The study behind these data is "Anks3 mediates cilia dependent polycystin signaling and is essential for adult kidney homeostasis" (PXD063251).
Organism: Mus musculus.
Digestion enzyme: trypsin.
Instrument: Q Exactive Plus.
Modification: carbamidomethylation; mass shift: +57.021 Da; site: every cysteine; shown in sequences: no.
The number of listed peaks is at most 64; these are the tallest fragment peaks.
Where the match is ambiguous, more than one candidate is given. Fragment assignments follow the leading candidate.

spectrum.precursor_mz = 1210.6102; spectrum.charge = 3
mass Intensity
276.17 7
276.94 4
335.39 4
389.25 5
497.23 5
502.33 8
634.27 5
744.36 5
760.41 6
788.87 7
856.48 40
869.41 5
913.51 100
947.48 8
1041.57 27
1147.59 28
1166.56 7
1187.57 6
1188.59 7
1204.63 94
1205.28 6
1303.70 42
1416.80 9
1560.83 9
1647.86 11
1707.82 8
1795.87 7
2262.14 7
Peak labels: 276.17 = y2; 389.25 = y3; 502.33 = y4; 788.87 = b16-18^2; 856.48 = y8; 913.51 = y9; 947.48 = b9; 1041.57 = y10; 1147.59 = b11; 1187.57 = b12-17; 1204.63 = b12; 1303.70 = y12; 1416.80 = y13; 1560.83 = y15; 1647.86 = y16; 1707.82 = b17
Peptide matches:
  KSSLTQSNTSLGSDSTLSSTSGSLVYQGPGAELLTR (0.90)
Modifications: none | Monoisotopic mass: 3628.8068 Da | Bonds covered: 14 of 35 | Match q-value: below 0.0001 | Source protein: Rab11 family-interacting protein 5 (Rab11fip5, Q8R361) | Location: 242-277 | Observed mass: 3628.809 Da | Order not fixed by the main ion series: K1-T9, S10-L11, S13-L17, S18-T20, G22-S23, V25-Y26, P29-E32, T35-R36